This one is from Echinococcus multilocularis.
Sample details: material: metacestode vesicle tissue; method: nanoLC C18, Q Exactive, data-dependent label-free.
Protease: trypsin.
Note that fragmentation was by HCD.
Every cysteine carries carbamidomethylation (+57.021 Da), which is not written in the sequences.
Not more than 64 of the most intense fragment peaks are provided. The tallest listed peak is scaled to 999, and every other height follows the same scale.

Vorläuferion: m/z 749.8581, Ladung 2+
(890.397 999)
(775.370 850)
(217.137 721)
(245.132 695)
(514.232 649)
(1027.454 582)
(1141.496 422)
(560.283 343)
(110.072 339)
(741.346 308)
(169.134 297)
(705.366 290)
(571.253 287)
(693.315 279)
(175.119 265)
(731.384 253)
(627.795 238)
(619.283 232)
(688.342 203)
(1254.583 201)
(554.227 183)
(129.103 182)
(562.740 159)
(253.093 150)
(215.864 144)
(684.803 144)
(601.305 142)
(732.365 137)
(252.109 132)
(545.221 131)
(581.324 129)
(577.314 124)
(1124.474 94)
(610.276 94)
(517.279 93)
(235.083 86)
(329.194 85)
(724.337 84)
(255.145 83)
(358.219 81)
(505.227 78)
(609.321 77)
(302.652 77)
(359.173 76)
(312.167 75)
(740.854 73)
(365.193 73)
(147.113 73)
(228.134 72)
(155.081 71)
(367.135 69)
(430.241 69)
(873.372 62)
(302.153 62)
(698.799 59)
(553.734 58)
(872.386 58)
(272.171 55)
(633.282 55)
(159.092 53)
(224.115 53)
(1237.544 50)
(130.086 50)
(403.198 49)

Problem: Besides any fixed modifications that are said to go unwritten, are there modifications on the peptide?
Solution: Nope.

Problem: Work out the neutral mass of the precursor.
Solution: Evaluating 2 × (m/z − 1.00728) gives 1497.702 Da.

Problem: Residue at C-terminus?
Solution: Residue: arginine (R).

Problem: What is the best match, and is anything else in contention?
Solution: IMLNHDSSGNTGPR - high, 99%

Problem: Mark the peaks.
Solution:
890.397  y9
775.370  y8
217.137  a2
245.132  b2
514.232  y10 2+
1027.454  y10
1141.496  y11
110.072  immonium H
741.346  precursor-NH3 2+
571.253  y11 2+
693.315  y13 2+
175.119  y1
627.795  y12 2+
619.283  y12-NH3 2+
688.342  y7
1254.583  y12
562.740  y11-NH3 2+
253.093  int HD
684.803  y13-NH3 2+
601.305  y6
252.109  int NH
581.324  a5
1124.474  y11-NH3
329.194  y3
255.145  y2-NH3
358.219  b3
505.227  y10-H2O 2+
609.321  b5
359.173  int MLN
312.167  y3-NH3
740.854  precursor-H2O 2+
365.193  int LNH
228.134  int LN
155.081  int GP
367.135  int NHD
430.241  y4
873.372  y9-NH3
872.386  y9-H2O
272.171  y2
224.115  int NH-CO

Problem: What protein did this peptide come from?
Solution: 40S ribosomal protein S3 (EmuJ_001167300, A0A068XTZ1), residues 189 to 202.

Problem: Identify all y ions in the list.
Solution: y1, y2, y3, y4, y6, y7, y8, y9, y10, y11, y12 and y13.